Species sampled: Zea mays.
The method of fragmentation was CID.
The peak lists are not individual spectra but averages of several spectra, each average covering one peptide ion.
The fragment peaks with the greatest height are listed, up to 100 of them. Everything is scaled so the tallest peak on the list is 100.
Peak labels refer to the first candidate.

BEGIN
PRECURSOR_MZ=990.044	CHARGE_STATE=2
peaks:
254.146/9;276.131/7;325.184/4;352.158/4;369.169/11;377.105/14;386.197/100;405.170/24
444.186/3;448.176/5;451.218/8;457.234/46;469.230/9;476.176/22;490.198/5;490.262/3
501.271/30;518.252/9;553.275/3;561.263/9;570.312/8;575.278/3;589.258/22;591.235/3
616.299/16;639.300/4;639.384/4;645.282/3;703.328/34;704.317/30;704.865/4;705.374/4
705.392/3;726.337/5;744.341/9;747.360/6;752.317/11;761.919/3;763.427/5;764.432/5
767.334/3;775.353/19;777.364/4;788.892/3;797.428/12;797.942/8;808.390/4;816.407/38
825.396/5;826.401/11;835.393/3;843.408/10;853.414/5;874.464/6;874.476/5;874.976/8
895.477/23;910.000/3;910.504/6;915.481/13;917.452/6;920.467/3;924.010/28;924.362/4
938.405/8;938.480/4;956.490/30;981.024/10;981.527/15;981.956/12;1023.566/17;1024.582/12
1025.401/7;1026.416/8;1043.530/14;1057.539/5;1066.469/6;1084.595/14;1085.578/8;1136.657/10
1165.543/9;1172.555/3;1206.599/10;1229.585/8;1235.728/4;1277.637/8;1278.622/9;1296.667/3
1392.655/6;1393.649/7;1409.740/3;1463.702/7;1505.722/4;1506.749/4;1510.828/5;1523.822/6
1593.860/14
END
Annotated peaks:
mz,ion
386.197,y4
457.234,y5
570.312,y6
895.477,y9
1023.566,y10
1136.657,y11
1235.728,y12
705.392,y14^2
1510.828,y15
469.230,b5
744.341,b8
843.408,b9
956.490,b10
1084.595,b11
1296.667,b13
1409.740,b14
705.374,b14^2
761.919,b15^2
1593.860,b16
797.428,b16^2
874.476,b18^2
924.010,b19^2
369.169,y4-17
352.158,b4-18
451.218,b5-18
639.300,b7-18
726.337,b8-18
825.396,b9-18
938.480,b10-18
915.481,b19-17^2
981.024,p-18^2
981.527,p-17^2
254.146,int PGV
325.184,int APGV
797.942,b16^2 iso1
874.976,b18^2 iso1
1024.582,y10 iso1
Best match: GPNTVTSSVLKPDIIAPGVN
Certainty: 98%